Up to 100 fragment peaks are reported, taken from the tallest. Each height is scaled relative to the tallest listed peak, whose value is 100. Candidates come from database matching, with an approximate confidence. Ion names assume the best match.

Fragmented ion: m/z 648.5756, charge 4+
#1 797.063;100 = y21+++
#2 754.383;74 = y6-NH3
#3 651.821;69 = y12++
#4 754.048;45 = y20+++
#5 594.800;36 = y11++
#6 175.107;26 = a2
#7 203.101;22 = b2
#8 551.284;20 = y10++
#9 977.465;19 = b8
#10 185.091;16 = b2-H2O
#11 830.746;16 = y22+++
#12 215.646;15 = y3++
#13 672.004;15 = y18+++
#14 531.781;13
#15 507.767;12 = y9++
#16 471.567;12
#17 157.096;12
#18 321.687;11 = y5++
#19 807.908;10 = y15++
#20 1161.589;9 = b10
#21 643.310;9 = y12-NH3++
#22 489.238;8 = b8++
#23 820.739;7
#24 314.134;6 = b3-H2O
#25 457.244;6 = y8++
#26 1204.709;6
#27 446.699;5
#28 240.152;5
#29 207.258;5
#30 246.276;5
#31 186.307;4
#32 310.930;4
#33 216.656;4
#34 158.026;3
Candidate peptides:
1) TTEFVRQDLAQNSSTAAEPDRVR, probability 0.99
Modifications: none
Molecular formula: C107H175N35O40
Error: -0.1 ppm
Share of listed intensity explained: 86%
Bond coverage: 13 of 22
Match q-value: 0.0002
Organism: Mycolicibacterium smegmatis

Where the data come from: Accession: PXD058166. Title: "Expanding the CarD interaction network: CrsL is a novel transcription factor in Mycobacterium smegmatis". This sample is of Mycolicibacterium smegmatis origin. Sample conditions: material: cells; genotype: wild type (untagged); time: stationary phase (24 h); medium: Middlebrook 7H9 with 0.2% glycerol and 0.05% Tween 80; extract: anti-FLAG immunoprecipitation eluate. Protease used: trypsin. Setup: Orbitrap Fusion Lumos, HCD.